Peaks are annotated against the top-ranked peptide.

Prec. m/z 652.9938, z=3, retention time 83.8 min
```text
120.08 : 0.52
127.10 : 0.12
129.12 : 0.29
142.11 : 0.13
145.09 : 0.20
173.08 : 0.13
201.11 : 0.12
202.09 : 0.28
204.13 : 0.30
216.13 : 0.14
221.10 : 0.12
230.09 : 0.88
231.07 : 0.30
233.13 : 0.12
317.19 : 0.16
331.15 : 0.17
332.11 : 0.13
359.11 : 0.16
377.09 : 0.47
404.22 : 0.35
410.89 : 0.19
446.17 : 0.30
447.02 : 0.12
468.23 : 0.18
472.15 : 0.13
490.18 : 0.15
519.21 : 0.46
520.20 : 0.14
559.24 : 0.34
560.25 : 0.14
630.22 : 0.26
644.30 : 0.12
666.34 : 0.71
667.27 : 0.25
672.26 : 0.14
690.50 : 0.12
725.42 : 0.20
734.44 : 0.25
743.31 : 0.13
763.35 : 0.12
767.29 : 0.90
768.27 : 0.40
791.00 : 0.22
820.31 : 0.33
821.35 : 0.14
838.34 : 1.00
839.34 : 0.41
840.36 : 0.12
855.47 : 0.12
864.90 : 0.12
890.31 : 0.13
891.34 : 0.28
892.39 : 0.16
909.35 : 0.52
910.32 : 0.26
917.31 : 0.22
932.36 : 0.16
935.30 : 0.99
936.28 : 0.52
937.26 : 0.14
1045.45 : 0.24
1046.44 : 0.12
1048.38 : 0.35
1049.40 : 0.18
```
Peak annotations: 120.08: imm F, 145.09: a1, 202.09: a2, 204.13: y2, 230.09: b2, 317.19: y3, 359.11: b3-H2O, 377.09: b3, 404.22: y4, 468.23: b8^2, 472.15: b4-H2O, 490.18: b4, 519.21: y5, 520.20: y5 isotope, 559.24: b5-H2O, 666.34: y6, 667.27: y6 isotope, 725.42: y14-H2O^2, 734.44: y14^2, 767.29: y7, 768.27: y7 isotope, 791.00: y15^2, 820.31: b7, 838.34: y8, 839.34: y8 isotope, 864.90: y16^2, 909.35: y9, 910.32: y9 isotope, 917.31: b8-H2O, 935.30: b8, 936.28: b8 isotope, 1048.38: b9, 1049.40: b9 isotope
Top candidate: D(cam)GFISKDDLAATFDSLGK (tentative); else (cam)-DGFISKDDLAATFDSLGK (tentative)
These differ only in where the modification sits.
Source protein: EF-hand domain-containing protein (A0A913WPM8) | Protein positions: 48-65 | Organism: Exaiptasia diaphana | Precursor neutral mass: 1955.960 Da

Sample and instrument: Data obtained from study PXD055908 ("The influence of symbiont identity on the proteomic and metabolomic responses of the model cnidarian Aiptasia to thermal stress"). The sample analysed here came from Exaiptasia diaphana. Digestion: trypsin. The instrument was Orbitrap Fusion Lumos, and the fragmentation method was HCD. Fragment masses are of low resolution, good to about 0.5 m/z.